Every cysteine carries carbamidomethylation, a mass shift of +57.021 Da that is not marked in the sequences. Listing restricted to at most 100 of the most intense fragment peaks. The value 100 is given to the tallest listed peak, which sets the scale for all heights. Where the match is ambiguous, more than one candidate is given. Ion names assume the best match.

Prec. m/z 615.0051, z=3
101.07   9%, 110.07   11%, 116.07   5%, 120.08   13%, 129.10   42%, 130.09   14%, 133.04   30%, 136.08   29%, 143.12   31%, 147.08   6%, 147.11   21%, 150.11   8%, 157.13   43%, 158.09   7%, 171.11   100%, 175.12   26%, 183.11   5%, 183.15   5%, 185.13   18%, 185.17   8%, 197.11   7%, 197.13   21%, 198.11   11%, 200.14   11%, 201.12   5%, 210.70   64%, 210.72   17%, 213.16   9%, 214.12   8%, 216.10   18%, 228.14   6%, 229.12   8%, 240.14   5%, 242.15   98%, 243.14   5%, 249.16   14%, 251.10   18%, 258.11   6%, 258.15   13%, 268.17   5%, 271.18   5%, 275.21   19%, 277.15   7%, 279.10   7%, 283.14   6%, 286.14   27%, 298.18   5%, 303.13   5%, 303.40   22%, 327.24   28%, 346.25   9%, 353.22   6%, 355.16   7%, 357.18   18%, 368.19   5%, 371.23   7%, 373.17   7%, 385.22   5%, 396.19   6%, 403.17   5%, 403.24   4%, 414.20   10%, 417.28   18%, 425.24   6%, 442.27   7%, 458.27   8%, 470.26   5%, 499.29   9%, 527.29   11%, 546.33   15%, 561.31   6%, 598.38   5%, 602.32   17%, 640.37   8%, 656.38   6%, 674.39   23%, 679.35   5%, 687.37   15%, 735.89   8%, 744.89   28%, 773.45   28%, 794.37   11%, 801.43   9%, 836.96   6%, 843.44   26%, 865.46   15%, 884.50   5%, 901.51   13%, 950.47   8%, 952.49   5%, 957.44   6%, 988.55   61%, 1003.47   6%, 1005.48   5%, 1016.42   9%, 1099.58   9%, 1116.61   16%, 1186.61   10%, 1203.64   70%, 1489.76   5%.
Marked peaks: 147.11 is y1; 275.21 is y2; 346.25 is y3; 417.28 is y4; 546.33 is y5; 674.39 is y6; 773.45 is y7; 901.51 is y8; 988.55 is y9; 1116.61 is y10; 1203.64 is y11; 602.32 is y11++; 687.37 is y13++; 744.89 is y14++; 801.43 is y15++; 836.96 is y16++; 865.46 is y17++; 171.11 is b2; 242.15 is b3; 470.26 is b5; 527.29 is b6; 640.37 is b7; 129.10 is y1-H2O; 130.09 is y1-NH3; 656.38 is y6-H2O; 1099.58 is y10-NH3; 1186.61 is y11-NH3; 735.89 is y14-H2O++; 143.12 is a2; 442.27 is a5; 499.29 is a6; 157.13 is int AI-CO; 183.11 is int IS-H2O; 185.13 is int AI; 200.14 is int AK; 201.12 is int IS; 216.10 is int SQ; 228.14 is int QV; 229.12 is int ID; 240.14 is int GIS-H2O; 258.11 is int QE; 258.15 is int GIS; 271.18 is int AAK; 286.14 is int IDG; 303.13 is int SQS; 357.18 is int VQE; 373.17 is int DGIS; 101.07 is Imm-Q
Sequence: LGAIDGISQSQVQEAAKK
Certainty: 99%
Chemical formula: C78H135N23O28 | Calculated mass: 1841.9847 Da | Error: +4.8 ppm | Cleavages seen: 17 of 17 | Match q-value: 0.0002 | Taxon: Drosophila melanogaster | Termini: one end was not made by the enzyme

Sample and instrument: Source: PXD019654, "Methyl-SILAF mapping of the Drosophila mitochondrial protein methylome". The specimen is from Drosophila melanogaster. Digestion of the proteins employed trypsin. Fragmented by HCD.